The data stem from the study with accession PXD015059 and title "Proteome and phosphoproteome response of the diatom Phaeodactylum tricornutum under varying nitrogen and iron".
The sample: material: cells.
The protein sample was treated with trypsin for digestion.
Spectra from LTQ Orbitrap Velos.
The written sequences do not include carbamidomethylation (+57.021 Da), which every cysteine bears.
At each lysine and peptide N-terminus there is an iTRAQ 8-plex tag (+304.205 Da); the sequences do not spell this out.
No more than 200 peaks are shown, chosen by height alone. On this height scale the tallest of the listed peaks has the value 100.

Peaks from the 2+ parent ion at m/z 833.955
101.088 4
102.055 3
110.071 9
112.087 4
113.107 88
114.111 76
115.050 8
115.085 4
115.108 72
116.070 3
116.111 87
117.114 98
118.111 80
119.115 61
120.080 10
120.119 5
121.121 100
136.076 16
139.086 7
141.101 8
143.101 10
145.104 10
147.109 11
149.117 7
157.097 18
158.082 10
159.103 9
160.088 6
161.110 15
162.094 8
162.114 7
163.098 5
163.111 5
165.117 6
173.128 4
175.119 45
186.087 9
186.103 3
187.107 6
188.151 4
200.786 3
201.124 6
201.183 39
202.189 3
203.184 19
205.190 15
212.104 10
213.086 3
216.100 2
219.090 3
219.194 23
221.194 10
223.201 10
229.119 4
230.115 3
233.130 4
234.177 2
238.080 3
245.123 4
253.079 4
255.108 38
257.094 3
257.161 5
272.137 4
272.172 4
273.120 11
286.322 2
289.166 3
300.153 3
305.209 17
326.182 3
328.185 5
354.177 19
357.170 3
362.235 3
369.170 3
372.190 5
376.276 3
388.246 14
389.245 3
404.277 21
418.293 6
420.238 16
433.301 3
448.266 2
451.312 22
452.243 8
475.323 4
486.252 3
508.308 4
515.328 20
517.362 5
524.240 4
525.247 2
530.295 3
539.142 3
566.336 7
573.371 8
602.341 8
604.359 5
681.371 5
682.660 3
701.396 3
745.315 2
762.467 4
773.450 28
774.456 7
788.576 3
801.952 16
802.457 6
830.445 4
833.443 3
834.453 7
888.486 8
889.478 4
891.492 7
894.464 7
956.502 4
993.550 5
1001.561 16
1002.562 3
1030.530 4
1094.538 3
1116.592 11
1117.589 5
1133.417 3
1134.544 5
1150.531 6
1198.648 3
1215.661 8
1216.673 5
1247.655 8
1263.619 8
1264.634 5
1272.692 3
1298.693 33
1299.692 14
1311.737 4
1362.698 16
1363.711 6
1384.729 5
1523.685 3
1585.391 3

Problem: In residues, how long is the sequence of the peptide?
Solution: Length: 12 residues.

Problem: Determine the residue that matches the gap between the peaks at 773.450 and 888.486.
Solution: They sit 115.036 apart, and that matches aspartate (D) (residue mass 115.027).

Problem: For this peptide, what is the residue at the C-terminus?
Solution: That is arginine (R).

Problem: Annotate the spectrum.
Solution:
ion	m/z
reporter ion	121.121
reporter ion	117.114
reporter ion	113.107
reporter ion	116.111
reporter ion	118.111
reporter ion	114.111
reporter ion	115.108
reporter ion	119.115
y(1)	175.119
y(7)	773.450
y(9)	1001.561
precursor-CH4SO++	801.952
y(10)	1116.592
y(8)	888.486
b(1)	452.243
y(11)	1215.661
y(5)	573.371
b(5)	894.464
y(7) iso1	774.456
precursor-CH4SO++ iso1	802.457
y(11) iso1	1216.673
reporter ion	120.119
y(10) iso1	1117.589
y(2)-NH3	257.161
immonium R-NH3	112.087
b(7)-CH4SO	1030.530
immonium E	102.055
y(9) iso1	1002.562
b(7)	1094.538
y(11)-NH3	1198.648

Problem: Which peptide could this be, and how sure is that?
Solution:
- M(ox)VDIDAEVSIVR 0.99

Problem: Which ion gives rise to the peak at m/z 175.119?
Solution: What appears at m/z 175.119 is y(1), namely the last residue (R), charge 1+.

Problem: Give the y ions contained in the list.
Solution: y1, y5, y7, y8, y9, y10 and y11.

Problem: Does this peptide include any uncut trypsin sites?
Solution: Zero missed sites.

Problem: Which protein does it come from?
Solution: DNA-directed RNA polymerase subunit beta (PHATRDRAFT_11441, B7FVG3), residues 619 to 630.